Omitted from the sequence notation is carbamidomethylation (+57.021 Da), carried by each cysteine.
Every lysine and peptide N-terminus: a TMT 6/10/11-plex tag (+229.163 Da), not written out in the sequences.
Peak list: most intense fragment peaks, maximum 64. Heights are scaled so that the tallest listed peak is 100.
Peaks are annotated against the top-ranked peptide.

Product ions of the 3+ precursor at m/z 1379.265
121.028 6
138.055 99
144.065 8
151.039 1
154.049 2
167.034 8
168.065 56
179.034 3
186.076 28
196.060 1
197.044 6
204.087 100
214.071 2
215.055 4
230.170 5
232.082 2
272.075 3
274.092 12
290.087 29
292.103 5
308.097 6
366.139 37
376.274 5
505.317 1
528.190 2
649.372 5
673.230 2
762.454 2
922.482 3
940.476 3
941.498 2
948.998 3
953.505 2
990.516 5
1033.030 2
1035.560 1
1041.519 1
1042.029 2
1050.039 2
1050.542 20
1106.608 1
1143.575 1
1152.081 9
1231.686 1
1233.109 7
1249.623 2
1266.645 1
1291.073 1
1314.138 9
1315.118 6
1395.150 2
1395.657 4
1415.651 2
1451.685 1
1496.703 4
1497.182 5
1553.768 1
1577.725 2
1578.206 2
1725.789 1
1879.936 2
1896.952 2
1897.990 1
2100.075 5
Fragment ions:
- 376.274: y(1)
- 505.317: y(2)
- 649.372: y(4)
- 762.454: y(5)
- 922.482: y(6)
- 1035.560: y(7)
- 1106.608: y(8)
- 1266.645: y(9)
- 1553.768: y(12)
- 1249.623: y(9)-NH3
- 138.055: oxonium HexNAc fragment
- 144.065: oxonium HexNAc fragment
- 168.065: oxonium HexNAc-2H2O
- 186.076: oxonium HexNAc-H2O
- 204.087: oxonium HexNAc
- 366.139: oxonium HexHexNAc
- 528.190: oxonium Hex2HexNAc
- 948.998: Y0^2
- 1050.542: Y1^2
- 1152.081: Y2^2
- 1233.109: Y3^2
- 1314.138: Y4^2
- 1395.150: Y5^2
- 2100.075: Y1
- 230.170: tag ion
- 1395.657: Y5^2+i
Potential peptides:
* NSSLCALCIGSEK carrying about 2239 Da of N-glycan of unsettled composition 90%
Neutral mass: 4134.773 Da

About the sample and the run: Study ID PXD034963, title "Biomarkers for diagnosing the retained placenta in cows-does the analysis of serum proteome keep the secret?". In terms of species, the sample is from Bos taurus. Experimental condition: material: serum; time: 12-24 h after calving; mixed groups: retained placenta and physiologic puerperium samples plus pooled internal standard. Digest: trypsin. Instrument for these spectra: Q Exactive.